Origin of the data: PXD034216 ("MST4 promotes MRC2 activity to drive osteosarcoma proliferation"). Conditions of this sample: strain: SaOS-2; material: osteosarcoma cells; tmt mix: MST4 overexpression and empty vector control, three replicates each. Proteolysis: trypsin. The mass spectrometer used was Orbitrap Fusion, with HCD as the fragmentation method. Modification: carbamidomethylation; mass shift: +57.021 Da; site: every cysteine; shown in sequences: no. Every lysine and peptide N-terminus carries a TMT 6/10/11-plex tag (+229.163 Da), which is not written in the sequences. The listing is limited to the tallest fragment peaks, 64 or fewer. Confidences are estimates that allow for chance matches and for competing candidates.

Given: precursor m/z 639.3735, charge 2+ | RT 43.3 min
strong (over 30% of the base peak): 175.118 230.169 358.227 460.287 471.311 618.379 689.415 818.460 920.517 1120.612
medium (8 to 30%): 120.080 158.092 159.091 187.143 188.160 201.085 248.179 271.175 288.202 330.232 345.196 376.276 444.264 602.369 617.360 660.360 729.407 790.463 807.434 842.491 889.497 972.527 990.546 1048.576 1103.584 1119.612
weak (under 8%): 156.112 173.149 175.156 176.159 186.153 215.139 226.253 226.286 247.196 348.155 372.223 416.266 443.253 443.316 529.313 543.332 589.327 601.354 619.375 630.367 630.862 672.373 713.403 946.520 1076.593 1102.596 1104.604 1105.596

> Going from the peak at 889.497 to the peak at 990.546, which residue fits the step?
Observed 101.049, residue mass 101.048, matched to threonine (T).

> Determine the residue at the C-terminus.
Arginine (R).

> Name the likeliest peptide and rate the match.
QIFAEATLR - 0.99

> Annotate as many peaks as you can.
y1: 175.118
y2: 288.202
y4: 460.287
y5: 589.327
y6: 660.360
y7: 807.434
y8: 920.517
b1: 358.227
b2: 471.311
b3: 618.379
b4: 689.415
b5: 818.460
b6: 889.497
b7: 990.546
y1-NH3: 158.092
y2-NH3: 271.175
y3-NH3: 372.223
b3-NH3: 601.354
b7-H2O: 972.527
a1: 330.232
a2: 443.316
a5: 790.463
parent-H2O 2+: 630.367
parent-NH3 2+: 630.862
int(TL-CO): 187.143
int(AE): 201.085
int(TL): 215.139
int(FAE): 348.155
Imm-F: 120.080
intact tag: 230.169

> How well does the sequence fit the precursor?
-1.4 ppm, based on a calculated m/z of 639.3744.